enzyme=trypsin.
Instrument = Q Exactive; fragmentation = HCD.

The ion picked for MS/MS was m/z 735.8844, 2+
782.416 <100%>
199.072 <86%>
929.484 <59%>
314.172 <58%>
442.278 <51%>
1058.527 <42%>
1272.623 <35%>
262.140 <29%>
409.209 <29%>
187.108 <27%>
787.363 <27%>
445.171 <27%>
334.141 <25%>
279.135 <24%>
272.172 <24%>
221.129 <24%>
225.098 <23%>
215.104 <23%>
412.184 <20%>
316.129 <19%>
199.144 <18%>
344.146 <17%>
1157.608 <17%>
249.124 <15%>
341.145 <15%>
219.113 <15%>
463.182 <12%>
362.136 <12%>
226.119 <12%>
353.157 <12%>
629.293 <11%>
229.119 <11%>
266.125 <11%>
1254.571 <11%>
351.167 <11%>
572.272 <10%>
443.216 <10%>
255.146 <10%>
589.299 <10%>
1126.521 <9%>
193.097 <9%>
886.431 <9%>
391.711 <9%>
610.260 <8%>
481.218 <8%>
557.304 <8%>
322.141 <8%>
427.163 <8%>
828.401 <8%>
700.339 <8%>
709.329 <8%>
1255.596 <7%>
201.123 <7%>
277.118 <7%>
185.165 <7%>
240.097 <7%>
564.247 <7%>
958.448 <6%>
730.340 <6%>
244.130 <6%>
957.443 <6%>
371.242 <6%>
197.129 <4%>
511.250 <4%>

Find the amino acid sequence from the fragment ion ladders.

The precursor at m/z 735.8844, charge 2+, has a neutral mass of 1469.754 Da.

Reading the y ions from the C-terminus, with water plus a proton (19.018) as the start:
y2 272.172: +253.154 = possibly P + R
y3 371.242: +99.070 = V
y4 442.278: +71.036 = A
y5 557.304: +115.026 = D
y7 782.416: +225.112 = possibly P + Q
y8 929.484: +147.068 = F
y9 1058.527: +129.043 = E
y11 1272.623: +214.096 = possibly D + V
End of the y ladder to MH+: 198.14 = a mass that would fit V + V

b ladder, read from the N-terminal end, beginning with a proton (1.007):
b2 199.144: +198.137 = a mass that would fit V + V
b3 314.172: +115.028 = D

From b 314.172, y 1058.527 and the neutral mass: 99.07 = V

What the steps support is (198.137 Da)DVEF(225.112 Da)DAV(253.154 Da); they leave the rest open.

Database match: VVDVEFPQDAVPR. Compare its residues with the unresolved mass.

198.137 = VV (calculated 198.137)
225.112 = PQ (calculated 225.111)
253.154 = PR (calculated 253.154)
Calculated mass 1469.751 Da; observed 1469.754 Da.

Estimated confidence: very high
Peak annotations: 782.416 = y7+, 929.484 = y8+, 314.172 = b3+, 442.278 = y4+, 1058.527 = y9+, 1272.623 = y11+, 272.172 = y2+, 412.184 = int(PQDA), 199.144 = b2+, 344.146 = int(DVE), 341.145 = int(PQD), 443.216 = int(VDVE), 255.146 = y2-NH3+, 391.711 = y7++, 557.304 = y5+, 1255.596 = y11-NH3+, 371.242 = y3+, 511.250 = int(PQDAV)